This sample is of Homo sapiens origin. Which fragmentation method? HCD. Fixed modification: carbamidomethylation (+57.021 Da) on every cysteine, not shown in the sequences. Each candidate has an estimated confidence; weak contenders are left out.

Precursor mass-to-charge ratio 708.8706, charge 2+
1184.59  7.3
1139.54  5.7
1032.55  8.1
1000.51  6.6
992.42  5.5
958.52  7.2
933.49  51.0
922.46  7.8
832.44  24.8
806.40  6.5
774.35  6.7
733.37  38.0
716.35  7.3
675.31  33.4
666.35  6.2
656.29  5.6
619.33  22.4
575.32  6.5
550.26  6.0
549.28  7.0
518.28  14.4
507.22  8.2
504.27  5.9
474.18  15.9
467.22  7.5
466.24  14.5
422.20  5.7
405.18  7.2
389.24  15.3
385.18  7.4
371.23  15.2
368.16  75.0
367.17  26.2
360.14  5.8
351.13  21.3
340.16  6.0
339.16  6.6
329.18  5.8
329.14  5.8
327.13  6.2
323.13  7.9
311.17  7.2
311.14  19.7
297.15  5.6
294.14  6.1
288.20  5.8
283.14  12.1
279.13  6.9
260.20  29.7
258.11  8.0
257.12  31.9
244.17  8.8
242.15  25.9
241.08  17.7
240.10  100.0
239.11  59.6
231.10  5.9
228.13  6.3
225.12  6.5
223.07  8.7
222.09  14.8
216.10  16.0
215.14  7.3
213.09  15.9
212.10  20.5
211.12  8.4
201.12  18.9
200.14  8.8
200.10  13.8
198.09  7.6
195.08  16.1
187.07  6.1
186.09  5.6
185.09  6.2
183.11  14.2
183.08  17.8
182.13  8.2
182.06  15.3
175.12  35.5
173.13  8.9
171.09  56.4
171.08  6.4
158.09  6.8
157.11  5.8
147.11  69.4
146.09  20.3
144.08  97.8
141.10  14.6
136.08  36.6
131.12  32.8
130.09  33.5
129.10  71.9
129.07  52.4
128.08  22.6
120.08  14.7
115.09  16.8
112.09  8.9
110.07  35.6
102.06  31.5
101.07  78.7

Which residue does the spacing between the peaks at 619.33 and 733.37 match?
The peaks are 114.04 apart, matching asparagine (N) with residue mass 114.04.

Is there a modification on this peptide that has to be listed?
No, none to report.

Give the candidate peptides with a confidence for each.
QQQVTVNTEELK
Assignment confidence: 99%

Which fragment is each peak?
147.11: y1
260.20: y2
389.24: y3
518.28: y4
619.33: y5
733.37: y6
832.44: y7
933.49: y8
1032.55: y9
257.12: b2
385.18: b3
129.10: y1-18
130.09: y1-17
371.23: y3-18
716.35: y6-17
239.11: b2-18
240.10: b2-17
367.17: b3-18
368.16: b3-17
466.24: b4-18
467.22: b4-17
666.35: b6-18
1139.54: b10-18
101.07: a1
311.17: internal QVT-18
329.18: internal QVT
360.14: internal TEE
474.18: internal NTEE
102.06: imm. E

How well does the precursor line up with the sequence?
Against the calculated m/z of 708.8701, the error is +0.7 ppm.

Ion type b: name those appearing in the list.
b2 and b3.